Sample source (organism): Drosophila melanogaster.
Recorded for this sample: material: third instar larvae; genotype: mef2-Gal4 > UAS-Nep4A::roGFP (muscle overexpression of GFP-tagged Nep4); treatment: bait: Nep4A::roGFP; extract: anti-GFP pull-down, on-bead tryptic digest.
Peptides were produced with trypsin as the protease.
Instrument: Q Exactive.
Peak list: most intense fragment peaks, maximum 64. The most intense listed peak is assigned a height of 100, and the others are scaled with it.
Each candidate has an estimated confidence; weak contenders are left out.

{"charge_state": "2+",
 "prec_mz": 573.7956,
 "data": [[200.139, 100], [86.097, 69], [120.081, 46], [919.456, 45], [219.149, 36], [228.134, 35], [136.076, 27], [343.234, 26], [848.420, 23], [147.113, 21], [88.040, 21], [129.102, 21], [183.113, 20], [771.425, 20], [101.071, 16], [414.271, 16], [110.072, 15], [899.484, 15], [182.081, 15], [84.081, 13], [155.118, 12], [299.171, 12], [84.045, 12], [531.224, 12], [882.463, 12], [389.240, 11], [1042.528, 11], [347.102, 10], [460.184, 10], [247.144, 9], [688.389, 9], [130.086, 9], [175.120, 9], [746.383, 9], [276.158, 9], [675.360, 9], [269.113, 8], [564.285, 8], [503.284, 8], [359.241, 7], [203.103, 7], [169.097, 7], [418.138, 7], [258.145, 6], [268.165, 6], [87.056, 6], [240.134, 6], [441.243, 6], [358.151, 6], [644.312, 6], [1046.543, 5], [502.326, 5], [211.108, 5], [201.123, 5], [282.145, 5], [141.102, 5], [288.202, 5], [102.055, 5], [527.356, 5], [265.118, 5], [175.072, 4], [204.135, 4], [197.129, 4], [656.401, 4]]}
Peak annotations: 147.11: y1 +K, 276.16: y2 +E, 389.24: y3 +I, 502.33: y4 +L, 688.39: y6 +DA, 848.42: y7 +C[Carbamidomethyl], 919.46: y8 +A, 228.13: b2 +NL, 299.17: b3 +A, 129.10: y1-H2O, 130.09: y1-NH3, 258.15: y2-H2O, 211.11: b2-NH3, 282.15: b3-NH3, 87.06: a1, 200.14: a2, 347.10: internal AC[Carbamidomethyl]D, 418.14: internal AC[Carbamidomethyl]DA, 460.18: internal LAC[Carbamidomethyl]D, 84.05: immonium E-H2O, 84.08: immonium K-NH3, 86.10: immonium L/I, 88.04: immonium D, 102.06: immonium E
Leading candidate: NLAC[Carbamidomethyl]DALIEK
Conf.: almost certain
Modifications: carbamidomethylation on C4; Molecular formula: C48H83N13O17S; Explained intensity: 50%; Bond coverage: 7 of 9; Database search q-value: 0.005